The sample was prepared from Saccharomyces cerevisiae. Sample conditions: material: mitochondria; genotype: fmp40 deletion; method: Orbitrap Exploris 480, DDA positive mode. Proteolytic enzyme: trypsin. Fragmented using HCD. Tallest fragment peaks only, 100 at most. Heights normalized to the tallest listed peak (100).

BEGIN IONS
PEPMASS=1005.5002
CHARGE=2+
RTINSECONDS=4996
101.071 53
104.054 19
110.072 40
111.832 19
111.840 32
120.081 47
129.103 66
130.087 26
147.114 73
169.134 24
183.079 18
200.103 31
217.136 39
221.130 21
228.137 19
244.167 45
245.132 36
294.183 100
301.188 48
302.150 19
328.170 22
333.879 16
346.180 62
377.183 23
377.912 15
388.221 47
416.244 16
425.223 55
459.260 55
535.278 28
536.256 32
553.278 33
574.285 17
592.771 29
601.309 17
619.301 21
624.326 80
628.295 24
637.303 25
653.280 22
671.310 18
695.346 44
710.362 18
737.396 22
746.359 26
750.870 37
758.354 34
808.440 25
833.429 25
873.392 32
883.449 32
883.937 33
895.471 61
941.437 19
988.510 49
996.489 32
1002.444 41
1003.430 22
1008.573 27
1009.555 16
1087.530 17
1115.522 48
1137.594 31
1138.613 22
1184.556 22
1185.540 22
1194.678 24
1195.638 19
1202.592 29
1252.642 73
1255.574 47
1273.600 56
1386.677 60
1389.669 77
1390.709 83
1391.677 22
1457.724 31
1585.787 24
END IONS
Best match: IMTFQHDEISAIAQMFK
Estimated confidence: high
PTMs: none; Formula: C90H140N22O26S2; Theoretical neutral mass: 2008.9751 Da; Intensity explained: 66%; Cleavages seen: 14 of 16; Species: Saccharomyces cerevisiae; Measured neutral mass: 2008.986 Da
Interpreted peaks: {"y1": 147.114, "y2": 294.183, "y3": 425.223, "y4": 553.278, "y5": 624.326, "y6": 737.396, "y7": 808.440, "y8": 895.471, "y9": 1008.573, "y10": 1137.594, "y11": 1252.642, "y12": 1389.669, "y12^2": 695.346, "y15^2": 883.449, "b2": 245.132, "b3": 346.180, "b6": 758.354, "b7": 873.392, "b8": 1002.444, "b9": 1115.522, "b11": 1273.600, "b11^2": 637.303, "b12": 1386.677, "b13": 1457.724, "b14": 1585.787, "y1-18": 129.103, "y1-17": 130.087, "y4-17": 536.256, "y13-17^2": 750.870, "b3-18": 328.170, "b10-18": 1184.556, "b10-17": 1185.540, "b10-18^2": 592.771, "b11-18": 1255.574, "b11-18^2": 628.295, "a2": 217.136, "a9": 1087.530, "prec-18^2": 996.489, "int. AQ": 200.103, "int. TFQ": 377.183, "immonium Q": 101.071, "immonium M": 104.054, "immonium H": 110.072, "immonium F": 120.081}